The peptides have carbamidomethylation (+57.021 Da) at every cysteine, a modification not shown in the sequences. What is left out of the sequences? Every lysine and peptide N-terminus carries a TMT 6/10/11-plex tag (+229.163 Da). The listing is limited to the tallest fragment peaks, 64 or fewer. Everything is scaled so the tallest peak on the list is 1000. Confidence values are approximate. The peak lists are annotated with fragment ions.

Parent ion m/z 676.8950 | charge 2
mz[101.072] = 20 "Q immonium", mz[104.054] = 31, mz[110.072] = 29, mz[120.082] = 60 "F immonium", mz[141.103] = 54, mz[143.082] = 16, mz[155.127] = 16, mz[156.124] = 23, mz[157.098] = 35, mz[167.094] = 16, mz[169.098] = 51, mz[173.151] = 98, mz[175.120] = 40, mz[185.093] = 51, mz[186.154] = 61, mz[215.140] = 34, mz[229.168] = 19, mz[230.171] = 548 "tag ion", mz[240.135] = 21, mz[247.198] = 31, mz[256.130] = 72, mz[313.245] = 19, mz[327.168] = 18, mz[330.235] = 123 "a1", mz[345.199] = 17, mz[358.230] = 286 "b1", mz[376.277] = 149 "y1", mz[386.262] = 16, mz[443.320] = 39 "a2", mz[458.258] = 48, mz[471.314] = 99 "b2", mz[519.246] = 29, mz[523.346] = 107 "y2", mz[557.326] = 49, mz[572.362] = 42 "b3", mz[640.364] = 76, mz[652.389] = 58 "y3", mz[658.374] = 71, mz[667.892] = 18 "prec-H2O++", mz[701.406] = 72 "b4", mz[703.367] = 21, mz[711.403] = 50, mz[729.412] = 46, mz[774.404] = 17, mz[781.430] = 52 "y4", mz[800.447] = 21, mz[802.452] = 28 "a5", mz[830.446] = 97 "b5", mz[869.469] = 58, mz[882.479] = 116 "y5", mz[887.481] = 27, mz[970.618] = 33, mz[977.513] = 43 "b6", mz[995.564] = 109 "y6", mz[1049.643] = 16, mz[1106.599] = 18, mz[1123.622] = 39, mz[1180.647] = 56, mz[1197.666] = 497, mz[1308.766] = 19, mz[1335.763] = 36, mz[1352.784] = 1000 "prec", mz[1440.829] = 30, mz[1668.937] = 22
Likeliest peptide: QITEEFK - very high, 99%
Elemental formula: C56[13C]8H103N11[15N]2O18; Precursor error: +0.1 ppm; Intensity explained: 60%; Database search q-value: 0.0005; Precursor neutral mass: 1351.775 Da; Residues whose order the peaks leave open: none

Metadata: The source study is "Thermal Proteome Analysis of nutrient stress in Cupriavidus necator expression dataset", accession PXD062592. Organism of origin: Cupriavidus necator H16. Recorded for this sample: strain: H16; material: cells. The proteins were cleaved with trypsin. Spectra from Q Exactive. Note that fragments of known charge are reported as if singly charged.